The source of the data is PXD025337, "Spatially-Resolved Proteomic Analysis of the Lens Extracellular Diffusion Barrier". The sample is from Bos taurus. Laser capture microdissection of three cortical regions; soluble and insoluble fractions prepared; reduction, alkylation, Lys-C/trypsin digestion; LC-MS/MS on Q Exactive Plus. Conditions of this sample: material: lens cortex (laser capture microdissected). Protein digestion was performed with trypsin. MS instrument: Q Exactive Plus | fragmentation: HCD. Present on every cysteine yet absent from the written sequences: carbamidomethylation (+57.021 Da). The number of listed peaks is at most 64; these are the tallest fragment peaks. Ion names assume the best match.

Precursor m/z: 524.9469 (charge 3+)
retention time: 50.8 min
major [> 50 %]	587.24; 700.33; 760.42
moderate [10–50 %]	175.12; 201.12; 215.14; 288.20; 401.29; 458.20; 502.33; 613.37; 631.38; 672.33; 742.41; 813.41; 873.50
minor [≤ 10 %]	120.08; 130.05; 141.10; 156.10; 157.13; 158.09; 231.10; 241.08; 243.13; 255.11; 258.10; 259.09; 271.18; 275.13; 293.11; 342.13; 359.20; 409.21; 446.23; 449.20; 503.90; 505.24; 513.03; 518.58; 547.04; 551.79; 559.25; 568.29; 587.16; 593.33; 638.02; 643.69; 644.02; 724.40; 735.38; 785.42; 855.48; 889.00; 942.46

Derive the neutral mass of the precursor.
1571.819 Da = 3 × (m/z − 1.00728).

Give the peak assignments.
{"y1 +R": 175.12, "y2 +L": 288.20, "y3 +L": 401.29, "y4 +T": 502.33, "y5 +E": 631.38, "y6 +E": 760.42, "y7 +L": 873.50, "b4": 458.20, "b5 +E": 587.24, "b6 +I": 700.33, "b7 +L": 813.41, "b8 +E": 942.46, "y1-NH3": 158.09, "y2-NH3": 271.18, "y5-H2O": 613.37, "y6-H2O": 742.41, "b2-NH3": 255.11, "a5": 559.25, "a6": 672.33, "a7": 785.42, "internal TL": 215.14, "internal ET": 231.10, "internal EE-H2O": 241.08, "internal EI": 243.13, "internal EE": 259.09}

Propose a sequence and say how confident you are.
DRADEILEETLLR - 0.99

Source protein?
Filensin (BFSP1, Q06002), residues 379 to 391.

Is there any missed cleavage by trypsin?
Cleavage was missed after R2, for a total of 1.

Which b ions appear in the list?
b4, b5, b6, b7 and b8.

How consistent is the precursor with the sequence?
Theoretical m/z = 524.9458, thus error = +2.1 ppm.